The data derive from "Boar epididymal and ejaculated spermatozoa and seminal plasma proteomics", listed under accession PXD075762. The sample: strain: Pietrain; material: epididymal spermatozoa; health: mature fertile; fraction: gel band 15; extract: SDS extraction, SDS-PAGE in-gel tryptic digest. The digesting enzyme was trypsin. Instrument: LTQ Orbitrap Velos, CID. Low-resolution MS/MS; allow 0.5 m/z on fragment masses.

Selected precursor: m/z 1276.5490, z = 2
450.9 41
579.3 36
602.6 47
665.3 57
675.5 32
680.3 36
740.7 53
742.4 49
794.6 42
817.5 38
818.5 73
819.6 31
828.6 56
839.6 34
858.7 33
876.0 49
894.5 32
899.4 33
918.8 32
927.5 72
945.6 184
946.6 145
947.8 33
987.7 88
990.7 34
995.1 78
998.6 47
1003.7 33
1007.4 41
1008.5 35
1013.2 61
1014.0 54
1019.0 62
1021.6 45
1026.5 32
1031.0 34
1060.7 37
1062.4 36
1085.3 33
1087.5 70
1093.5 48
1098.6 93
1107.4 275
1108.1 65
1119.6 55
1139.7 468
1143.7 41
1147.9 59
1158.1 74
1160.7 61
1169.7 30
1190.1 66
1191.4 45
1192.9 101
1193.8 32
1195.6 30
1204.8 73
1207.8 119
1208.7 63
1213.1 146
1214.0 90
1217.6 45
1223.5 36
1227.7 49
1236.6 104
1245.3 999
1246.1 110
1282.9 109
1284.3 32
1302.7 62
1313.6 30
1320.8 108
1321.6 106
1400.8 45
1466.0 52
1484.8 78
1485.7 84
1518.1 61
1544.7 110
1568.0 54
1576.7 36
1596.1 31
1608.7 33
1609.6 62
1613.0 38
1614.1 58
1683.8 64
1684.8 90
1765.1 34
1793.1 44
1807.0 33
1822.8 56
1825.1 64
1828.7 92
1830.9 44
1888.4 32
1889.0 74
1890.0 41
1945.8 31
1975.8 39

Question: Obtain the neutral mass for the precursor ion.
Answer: Take the m/z, subtract 1.00728, multiply what remains by 2, and you get 2551.083 Da.

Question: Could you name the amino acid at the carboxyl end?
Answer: S, that is, serine.

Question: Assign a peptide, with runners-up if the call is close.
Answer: {"M[Oxidation]GAPEYGM[Oxidation]AEYLFDKHTLGSSES": "99%"}

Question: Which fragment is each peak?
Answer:
m/z 579.3: y6+
m/z 665.3: b6+
m/z 680.3: y7+
m/z 817.5: y8+
m/z 927.5: y9-H2O+
m/z 945.6: y9+
m/z 987.7: b17++
m/z 1060.7: y10+
m/z 1207.8: y11+
m/z 1208.7: y11+ iso1
m/z 1302.7: y12-H2O+
m/z 1320.8: y12+
m/z 1321.6: y12+ iso1
m/z 1683.8: y15+
m/z 1830.9: y16+

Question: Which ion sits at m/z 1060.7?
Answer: m/z 1060.7 corresponds to y10+, i.e. the last 10 residues (DKHTLGSSES), charge 1+.

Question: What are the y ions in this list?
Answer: y6, y7, y8, y9, y10, y11, y12, y15 and y16.

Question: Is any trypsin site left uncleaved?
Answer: 1, namely after K15.

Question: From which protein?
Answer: Ferritin heavy chain (FTH1, P19130), residues 159 to 181 (not unique: other genes encoding it, 2).